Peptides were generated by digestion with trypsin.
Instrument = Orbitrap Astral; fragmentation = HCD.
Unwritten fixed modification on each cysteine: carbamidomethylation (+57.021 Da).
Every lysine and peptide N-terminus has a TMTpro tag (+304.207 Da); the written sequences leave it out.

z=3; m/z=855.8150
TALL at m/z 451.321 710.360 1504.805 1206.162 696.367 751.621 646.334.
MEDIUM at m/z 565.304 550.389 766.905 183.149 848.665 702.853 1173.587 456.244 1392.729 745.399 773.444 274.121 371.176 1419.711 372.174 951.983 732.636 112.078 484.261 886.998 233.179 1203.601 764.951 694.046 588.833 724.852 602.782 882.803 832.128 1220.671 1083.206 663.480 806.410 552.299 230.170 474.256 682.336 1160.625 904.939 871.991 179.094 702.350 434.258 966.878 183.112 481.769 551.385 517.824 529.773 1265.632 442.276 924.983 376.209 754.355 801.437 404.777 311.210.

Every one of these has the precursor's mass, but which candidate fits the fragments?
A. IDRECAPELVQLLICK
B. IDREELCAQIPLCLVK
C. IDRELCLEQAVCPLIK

The peptide is IDREELCAQIPLCLVK (B).

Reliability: 99%
Identified fragments: 371.176 = internal-PLC | 372.174 = internal-EEL | 451.321 = y1 | 474.256 = b5 2+ | 484.261 = internal-IPLC | 550.389 = y2 | 646.334 = b8 2+ | 663.480 = y3 | 710.360 = b9 2+ | 766.905 = b10 2+ | 801.437 = b4-NH3 | 871.991 = b12 2+ | 951.983 = b13 2+ | 1203.601 = b7-NH3 | 1419.711 = b9